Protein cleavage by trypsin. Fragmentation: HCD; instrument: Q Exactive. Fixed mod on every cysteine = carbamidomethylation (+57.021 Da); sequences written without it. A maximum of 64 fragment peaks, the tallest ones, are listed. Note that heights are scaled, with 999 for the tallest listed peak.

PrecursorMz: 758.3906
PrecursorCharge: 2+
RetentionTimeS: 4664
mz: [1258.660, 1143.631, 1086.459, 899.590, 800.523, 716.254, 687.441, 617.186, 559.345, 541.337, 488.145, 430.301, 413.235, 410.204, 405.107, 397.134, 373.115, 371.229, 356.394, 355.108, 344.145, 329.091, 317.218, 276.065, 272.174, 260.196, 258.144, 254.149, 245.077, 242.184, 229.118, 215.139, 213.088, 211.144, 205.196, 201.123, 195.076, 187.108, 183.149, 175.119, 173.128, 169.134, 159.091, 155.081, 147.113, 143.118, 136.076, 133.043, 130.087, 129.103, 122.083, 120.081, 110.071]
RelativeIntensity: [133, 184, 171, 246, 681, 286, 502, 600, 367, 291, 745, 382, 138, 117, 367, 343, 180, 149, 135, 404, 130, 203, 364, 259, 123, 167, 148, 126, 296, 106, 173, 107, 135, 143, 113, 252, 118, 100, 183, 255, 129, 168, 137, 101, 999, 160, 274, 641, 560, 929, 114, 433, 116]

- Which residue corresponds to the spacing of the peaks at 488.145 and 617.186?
  The observed gap, 129.041, agrees with the residue mass of glutamate (E), 129.043.

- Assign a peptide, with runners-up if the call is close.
  [Gln->pyro-Glu]-QTCDEVLKELGIK (confidence 0.99)

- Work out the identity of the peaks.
  y1 +K: 147.113
y2 +I: 260.196
y3 +G: 317.218
y4 +L: 430.301
y5 +E: 559.345
y6 +K: 687.441
y7 +L: 800.523
y8 +V: 899.590
b2 +[Gln->pyro-Glu]-QT: 213.088
b3 +C: 373.115
b4 +D: 488.145
b5 +E: 617.186
b6 +V: 716.254
y1-H2O: 129.103
y1-NH3: 130.087
y2-H2O: 242.184
y5-H2O: 541.337
b2-H2O: 195.076
b3-H2O: 355.108
internal EV-CO: 201.123
internal EV: 229.118
internal DE: 245.077
internal KE: 258.144
internal CD: 276.065
internal DEV: 344.145
internal LKE: 371.229
internal CDE: 405.107
imm. C(cam): 133.043